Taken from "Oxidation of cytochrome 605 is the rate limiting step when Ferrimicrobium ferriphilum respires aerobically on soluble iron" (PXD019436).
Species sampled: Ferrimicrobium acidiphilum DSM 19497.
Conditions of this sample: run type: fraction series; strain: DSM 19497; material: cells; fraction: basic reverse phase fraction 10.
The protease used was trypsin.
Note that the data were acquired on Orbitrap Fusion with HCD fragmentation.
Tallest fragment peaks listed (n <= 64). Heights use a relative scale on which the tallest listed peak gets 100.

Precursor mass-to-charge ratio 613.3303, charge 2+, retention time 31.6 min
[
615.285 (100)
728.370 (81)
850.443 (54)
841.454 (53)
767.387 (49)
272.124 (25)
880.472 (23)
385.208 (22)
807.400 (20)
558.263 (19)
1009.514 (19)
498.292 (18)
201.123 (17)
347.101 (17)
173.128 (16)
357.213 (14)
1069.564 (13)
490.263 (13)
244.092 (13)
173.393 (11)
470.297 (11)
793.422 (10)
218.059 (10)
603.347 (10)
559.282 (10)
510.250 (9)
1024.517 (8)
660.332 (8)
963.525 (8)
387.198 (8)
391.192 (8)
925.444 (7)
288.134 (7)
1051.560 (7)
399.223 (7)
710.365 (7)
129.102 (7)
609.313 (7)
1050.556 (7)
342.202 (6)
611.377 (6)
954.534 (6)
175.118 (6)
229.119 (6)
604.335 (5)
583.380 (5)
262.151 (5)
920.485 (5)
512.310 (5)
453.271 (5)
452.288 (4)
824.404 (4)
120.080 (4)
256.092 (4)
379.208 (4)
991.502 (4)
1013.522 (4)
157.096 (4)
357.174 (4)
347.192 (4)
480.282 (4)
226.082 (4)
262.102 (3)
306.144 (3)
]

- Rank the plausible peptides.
  GVDILLGGNPDR
Probability correct: 99%

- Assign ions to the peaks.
  y1	175.118
y3	387.198
y5	558.263
y6	615.285
y7	728.370
y8	841.454
y9	954.534
y10	1069.564
b2	157.096
b3	272.124
b4	385.208
b5	498.292
b6	611.377
y7-H2O	710.365
b5-H2O	480.282
a2	129.102
a4	357.213
a5	470.297
a6	583.380
int. DI-CO	201.123
int. DI	229.119
int. DIL	342.202
Further peaks fit a co-eluting peptide: GC[Carbamidomethyl]EIGTVMFGR (2+, m/z 613.79): b2 218.059, b3 347.101, y3 379.208, y4 510.250, y5 609.313, y7 767.387, y8 880.472, y9 1009.514